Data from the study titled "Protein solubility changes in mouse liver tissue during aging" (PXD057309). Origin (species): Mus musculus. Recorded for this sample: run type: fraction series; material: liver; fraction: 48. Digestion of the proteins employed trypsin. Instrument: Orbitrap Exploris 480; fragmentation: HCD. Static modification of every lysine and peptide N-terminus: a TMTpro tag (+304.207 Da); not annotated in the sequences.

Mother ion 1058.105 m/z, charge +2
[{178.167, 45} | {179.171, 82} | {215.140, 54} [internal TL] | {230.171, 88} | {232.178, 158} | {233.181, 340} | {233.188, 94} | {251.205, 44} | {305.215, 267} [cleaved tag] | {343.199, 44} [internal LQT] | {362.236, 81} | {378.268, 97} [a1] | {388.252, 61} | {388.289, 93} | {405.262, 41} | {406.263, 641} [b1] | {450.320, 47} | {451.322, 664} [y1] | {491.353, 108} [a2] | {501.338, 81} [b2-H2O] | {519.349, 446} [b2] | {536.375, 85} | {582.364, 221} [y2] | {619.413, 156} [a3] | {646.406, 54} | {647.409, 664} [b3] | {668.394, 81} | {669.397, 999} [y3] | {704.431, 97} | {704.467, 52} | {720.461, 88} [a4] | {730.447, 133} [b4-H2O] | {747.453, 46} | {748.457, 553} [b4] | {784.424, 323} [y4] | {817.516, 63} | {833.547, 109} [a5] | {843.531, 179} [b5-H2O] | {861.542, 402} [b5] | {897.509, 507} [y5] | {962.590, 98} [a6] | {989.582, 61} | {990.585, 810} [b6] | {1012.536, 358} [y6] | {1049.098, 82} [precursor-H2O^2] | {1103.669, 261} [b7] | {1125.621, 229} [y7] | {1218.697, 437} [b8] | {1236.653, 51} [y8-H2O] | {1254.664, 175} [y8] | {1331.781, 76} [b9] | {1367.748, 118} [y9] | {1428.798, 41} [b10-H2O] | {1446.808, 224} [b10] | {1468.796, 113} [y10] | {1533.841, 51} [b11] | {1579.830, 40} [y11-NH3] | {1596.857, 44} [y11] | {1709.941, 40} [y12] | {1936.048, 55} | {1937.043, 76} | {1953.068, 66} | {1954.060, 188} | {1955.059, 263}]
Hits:
- TLQTLEIDLDSMK 0.99
Modified residues: only the fixed ones
Theoretical neutral mass: 2114.1790 Da
Backbone bonds with an ion: 12 of 12
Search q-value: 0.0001
Observed mass: 2114.195 Da